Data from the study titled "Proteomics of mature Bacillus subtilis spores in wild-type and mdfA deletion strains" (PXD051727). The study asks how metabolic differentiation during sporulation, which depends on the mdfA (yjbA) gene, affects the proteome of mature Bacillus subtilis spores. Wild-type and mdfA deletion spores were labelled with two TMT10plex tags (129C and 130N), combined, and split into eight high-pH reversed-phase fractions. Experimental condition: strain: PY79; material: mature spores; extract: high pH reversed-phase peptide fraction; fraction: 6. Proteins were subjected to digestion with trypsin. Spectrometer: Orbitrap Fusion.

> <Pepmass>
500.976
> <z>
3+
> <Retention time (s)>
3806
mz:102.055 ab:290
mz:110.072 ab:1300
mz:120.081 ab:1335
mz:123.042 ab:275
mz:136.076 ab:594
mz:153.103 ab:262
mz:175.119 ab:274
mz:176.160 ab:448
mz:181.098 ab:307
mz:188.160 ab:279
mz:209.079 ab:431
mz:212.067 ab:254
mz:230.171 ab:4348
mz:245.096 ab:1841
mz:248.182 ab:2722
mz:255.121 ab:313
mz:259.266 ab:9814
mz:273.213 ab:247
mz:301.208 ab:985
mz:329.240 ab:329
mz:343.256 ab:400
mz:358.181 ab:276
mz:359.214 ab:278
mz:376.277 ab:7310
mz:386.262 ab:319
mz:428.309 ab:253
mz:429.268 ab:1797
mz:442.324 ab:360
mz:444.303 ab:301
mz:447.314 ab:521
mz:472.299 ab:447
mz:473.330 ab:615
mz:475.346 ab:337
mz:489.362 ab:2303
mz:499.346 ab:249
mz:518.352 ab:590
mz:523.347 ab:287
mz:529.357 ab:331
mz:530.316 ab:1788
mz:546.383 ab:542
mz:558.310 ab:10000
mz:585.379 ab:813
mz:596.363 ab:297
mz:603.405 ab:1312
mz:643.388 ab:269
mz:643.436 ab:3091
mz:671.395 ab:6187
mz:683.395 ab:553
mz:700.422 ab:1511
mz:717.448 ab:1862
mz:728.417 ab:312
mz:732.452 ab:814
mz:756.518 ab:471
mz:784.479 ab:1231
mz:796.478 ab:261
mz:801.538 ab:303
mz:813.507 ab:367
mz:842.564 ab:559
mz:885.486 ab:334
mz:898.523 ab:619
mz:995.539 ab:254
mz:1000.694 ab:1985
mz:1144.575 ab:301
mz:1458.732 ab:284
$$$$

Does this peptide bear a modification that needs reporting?
Yes. Modification(s): a TMT 6/10/11-plex tag on the N-terminus and a TMT 6/10/11-plex tag on K9.

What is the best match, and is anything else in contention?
{"(tmt)-AQELINNLK(tmt)": "confident, 99%"}

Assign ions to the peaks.
376.28 -> y1, 489.36 -> y2, 603.41 -> y3, 717.45 -> y4, 301.21 -> b1, 429.27 -> b2, 558.31 -> b3, 671.40 -> b4, 784.48 -> b5, 898.52 -> b6, 700.42 -> y4-NH3, 813.51 -> y5-NH3, 995.54 -> b7-NH3, 273.21 -> a1, 530.32 -> a3, 102.06 -> Imm-E, 230.17 -> intact tag

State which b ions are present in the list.
b1, b2, b3, b4, b5 and b6.

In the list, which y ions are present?
y1, y2, y3 and y4.